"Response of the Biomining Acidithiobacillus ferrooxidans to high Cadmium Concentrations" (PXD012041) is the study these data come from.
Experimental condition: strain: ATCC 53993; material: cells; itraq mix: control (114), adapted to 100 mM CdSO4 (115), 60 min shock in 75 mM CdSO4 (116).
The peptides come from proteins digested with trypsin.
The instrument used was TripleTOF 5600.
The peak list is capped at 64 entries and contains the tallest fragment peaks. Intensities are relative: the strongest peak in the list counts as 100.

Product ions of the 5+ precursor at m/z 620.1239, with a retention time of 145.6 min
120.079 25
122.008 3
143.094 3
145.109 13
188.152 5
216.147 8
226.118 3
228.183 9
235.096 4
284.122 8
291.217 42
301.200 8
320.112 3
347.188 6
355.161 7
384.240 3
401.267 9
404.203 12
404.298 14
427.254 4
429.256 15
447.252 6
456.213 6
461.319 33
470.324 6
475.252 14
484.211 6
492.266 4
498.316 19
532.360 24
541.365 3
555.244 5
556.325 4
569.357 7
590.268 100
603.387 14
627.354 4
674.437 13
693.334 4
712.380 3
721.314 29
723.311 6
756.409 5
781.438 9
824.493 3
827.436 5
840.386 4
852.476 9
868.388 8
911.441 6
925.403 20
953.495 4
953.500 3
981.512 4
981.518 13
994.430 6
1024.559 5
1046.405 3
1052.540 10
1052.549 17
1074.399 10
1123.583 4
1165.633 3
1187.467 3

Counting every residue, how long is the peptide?
It contains 27 residues.

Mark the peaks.
291.217: y1 +K[+144.1021]
404.298: y2 +L
461.319: y3 +G
532.360: y4 +A
603.387: y5 +A
674.437: y6 +A
216.147: b1 +[+144.1021]-A
347.188: b2 +M
404.203: b3 +G
475.252: b4 +A
590.268: b5 +D
721.314: b6 +M
868.388: b7 +F
925.403: b8 +G
1074.399: b9 +C[+45.9877]
1187.467: b10 +L
188.152: a1
447.252: a4
840.386: a7
1046.405: a9
226.118: int(PQ)
284.122: int(PGE)
320.112: int(GC[+45.9877]L)
355.161: int(PGEA)
498.316: int(PQK[+144.1021])
555.244: int(PGEAEA)
556.325: int(K[+144.1021]PGE)
569.357: int(APQK[+144.1021])
781.438: int(PQK[+144.1021]PGE)
120.079: F immonium
145.109: whole tag

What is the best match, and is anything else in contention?
1. [+144.1021]-AMGADMFGC[+45.9877]LAPQK[+144.1021]PGEAEAIAAAGLK[+144.1021] (confidence 0.99)

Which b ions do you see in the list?
b1, b2, b3, b4, b5, b6, b7, b8, b9 and b10.